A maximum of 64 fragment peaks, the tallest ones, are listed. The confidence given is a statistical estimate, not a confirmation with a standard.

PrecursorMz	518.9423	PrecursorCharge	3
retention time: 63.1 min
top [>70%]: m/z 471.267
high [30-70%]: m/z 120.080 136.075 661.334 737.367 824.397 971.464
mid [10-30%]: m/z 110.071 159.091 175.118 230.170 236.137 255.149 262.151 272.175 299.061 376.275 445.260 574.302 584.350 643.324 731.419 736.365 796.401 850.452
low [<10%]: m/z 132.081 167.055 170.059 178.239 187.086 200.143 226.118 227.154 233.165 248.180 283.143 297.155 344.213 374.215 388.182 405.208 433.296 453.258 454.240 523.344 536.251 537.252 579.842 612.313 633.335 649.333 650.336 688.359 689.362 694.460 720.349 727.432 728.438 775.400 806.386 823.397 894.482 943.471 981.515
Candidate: [+229.1629]-NTESYFIPQAR, 0.99
Modifications: a TMT 6/10/11-plex tag on the N-terminus; Cleavages seen: 9 of 10; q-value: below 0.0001; Taxon: Felis catus
Peak assignments: 120.080 Imm-F | 136.075 Imm-Y | 175.118 y1 | 226.118 internal PQ | 230.170 cleaved tag | 236.137 y4^2 | 297.155 internal PQA | 344.213 b1 | 374.215 y3 | 445.260 b2 | 453.258 y4-18 | 454.240 y4-17 | 471.267 y4 | 574.302 b3 | 584.350 y5 | 633.335 a4 | 643.324 b4-18 | 661.334 b4 | 731.419 y6 | 796.401 a5 | 806.386 b5-18 | 824.397 b5 | 894.482 y7 | 943.471 a6 | 971.464 b6 | 981.515 y8

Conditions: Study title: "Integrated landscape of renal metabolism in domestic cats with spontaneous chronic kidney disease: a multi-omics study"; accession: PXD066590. Taxonomy: Felis catus. Sample conditions: material: kidney medulla. Digest: trypsin. Which instrument? Orbitrap Fusion Lumos.